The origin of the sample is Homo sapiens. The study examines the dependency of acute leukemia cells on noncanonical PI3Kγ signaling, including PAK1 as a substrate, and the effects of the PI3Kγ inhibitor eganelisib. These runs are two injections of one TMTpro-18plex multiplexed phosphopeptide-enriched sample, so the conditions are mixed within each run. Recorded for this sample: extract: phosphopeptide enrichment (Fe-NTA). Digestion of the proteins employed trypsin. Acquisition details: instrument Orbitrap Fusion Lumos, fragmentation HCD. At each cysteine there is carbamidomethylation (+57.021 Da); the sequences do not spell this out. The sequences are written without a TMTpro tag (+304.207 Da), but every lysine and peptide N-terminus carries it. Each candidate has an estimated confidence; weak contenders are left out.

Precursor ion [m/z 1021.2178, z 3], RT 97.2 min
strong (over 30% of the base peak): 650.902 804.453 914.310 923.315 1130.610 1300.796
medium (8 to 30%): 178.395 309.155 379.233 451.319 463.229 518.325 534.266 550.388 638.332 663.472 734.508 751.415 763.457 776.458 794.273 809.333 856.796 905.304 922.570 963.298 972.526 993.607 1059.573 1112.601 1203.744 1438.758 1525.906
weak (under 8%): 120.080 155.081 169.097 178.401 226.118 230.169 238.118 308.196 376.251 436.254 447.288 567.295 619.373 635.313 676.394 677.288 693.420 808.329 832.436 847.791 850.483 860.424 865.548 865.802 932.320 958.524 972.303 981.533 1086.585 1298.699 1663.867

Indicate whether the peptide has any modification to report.
Yes, it bears phosphorylation on T14.

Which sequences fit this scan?
- AAATGQPGTAPAGT[Phospho]PGAPPLAGMAIVK, 99%

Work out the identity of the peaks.
155.081 (internal PG), 169.097 (internal AP), 226.118 (internal QP), 308.196 (internal PPL), 376.251 (b1), 379.233 (internal APPL), 436.254 (internal PPLAG), 447.288 (b2), 451.319 (y1), 518.325 (b3), 550.388 (y2), 567.295 (internal PPLAGM), 619.373 (b4), 650.902 (y10++), 663.472 (y3), 676.394 (b5), 734.508 (y4), 763.457 (y13++), 776.458 (a6), 804.453 (b6), 865.548 (y5), 922.570 (y6), 958.524 (b8), 993.607 (y7), 1059.573 (b9), 1112.601 (b10-H2O), 1130.610 (b10), 1203.744 (y9), 1298.699 (b12), 1300.796 (y10), 1438.758 (b14-H3PO4), 1525.906 (y13), 1663.867 (b17-H3PO4)

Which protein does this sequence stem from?
Transcription intermediary factor 1-beta (TRIM28, Q13263), residues 528 to 554.

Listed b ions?
b1, b2, b3, b4, b5, b6, b8, b9, b10 and b12.

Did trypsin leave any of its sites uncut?
No site was missed.

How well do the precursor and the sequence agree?
The theoretical m/z is 1021.2182, which gives an error of -0.4 ppm.